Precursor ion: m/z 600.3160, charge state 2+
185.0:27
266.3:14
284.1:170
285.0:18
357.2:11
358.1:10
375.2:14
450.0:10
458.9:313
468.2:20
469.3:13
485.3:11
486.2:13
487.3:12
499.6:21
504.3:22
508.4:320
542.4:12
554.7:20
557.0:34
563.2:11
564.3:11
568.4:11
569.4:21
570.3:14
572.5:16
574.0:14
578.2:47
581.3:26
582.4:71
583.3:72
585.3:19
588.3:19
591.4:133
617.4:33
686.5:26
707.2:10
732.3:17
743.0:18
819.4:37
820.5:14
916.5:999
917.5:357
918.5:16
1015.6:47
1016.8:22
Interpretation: SPVPSDIEISR - 99%
Modified residues: none
Theoretical neutral mass: 1198.6194 Da
Mass error: -1.6 ppm
From protein: Monofunctional C1-tetrahydrofolate synthase, mitochondrial (Mthfd1l, Q3V3R1)
Location: 356-366
Protein's organism: Mus musculus
Observed mass: 1198.617 Da
Specificity: one end was not made by the enzyme
Labelled peaks:
y(4) 504.3
y(5) 617.4
y(7) 819.4
y(8) 916.5
y(8)++ 458.9
y(9) 1015.6
y(9)++ 508.4
y(10)++ 557.0
b(2) 185.0
b(3) 284.1
b(5) 468.2
b(6) 583.3
precursor-H2O++ 591.4
y(7) M+1 820.5
y(8) M+1 917.5
y(9) M+1 1016.8

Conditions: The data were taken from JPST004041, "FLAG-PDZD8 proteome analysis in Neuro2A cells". Organism(s): Mus musculus. The digestion used trypsin. Acquired on LTQ Orbitrap. Fragment masses are of low resolution, good to about 0.5 m/z.